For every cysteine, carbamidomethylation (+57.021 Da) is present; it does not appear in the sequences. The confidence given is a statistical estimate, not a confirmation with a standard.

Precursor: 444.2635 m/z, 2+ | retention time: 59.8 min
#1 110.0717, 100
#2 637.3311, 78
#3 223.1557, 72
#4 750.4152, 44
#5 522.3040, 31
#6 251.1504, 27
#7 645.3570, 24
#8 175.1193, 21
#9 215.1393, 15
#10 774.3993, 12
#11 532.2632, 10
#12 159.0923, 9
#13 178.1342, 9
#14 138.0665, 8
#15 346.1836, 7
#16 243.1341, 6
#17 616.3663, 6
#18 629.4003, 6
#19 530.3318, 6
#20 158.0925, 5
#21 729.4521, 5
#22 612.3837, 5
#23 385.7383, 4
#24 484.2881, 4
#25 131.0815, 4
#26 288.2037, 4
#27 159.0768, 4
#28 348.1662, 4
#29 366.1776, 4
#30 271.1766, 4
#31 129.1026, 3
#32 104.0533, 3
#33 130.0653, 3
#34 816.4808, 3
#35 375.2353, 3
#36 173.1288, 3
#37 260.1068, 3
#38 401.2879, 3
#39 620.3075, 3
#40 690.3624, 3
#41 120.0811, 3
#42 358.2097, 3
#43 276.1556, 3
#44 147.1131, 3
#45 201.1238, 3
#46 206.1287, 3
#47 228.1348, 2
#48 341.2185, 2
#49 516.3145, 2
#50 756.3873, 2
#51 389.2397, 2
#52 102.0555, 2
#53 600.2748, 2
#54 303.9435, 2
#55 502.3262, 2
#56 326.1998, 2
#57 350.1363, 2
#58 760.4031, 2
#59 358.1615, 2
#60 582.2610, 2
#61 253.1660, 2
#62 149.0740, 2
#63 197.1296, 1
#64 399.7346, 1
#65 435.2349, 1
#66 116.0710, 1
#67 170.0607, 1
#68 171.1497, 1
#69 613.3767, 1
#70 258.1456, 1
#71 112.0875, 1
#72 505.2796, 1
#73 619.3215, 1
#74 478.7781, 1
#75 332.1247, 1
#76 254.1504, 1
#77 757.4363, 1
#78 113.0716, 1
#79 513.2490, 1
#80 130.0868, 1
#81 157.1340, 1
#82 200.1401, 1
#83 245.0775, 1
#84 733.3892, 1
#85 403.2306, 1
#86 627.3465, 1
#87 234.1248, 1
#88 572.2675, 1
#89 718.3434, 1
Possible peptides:
  ASLNLIEK, probability 90%
Modified residues: none
Molecular formula: C39H70N10O13
Error: +0.1 ppm
Share of listed intensity explained: 6%
Measured neutral mass: 886.512 Da
Stretches of unproven order: none
Fragment annotation: Imm-E at 102.0555 | y1-18 at 129.1026 | y1-17 at 130.0868 | a2 at 131.0815 | y1 at 147.1131 | b2 at 159.0768 | b3-18 at 254.1504 | y2-18 at 258.1456 | y2 at 276.1556 | y3 at 389.2397 | y4 at 502.3262 | y5 at 616.3663 | y6 at 729.4521 | y7 at 816.4808

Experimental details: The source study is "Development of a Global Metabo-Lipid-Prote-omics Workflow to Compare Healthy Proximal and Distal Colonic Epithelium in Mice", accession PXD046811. Source species: Mus musculus. Conditions of this sample: genotype: wild type; health: healthy. The proteins underwent trypsin digestion. Fragmentation by HCD; spectra measured on Q Exactive HF-X.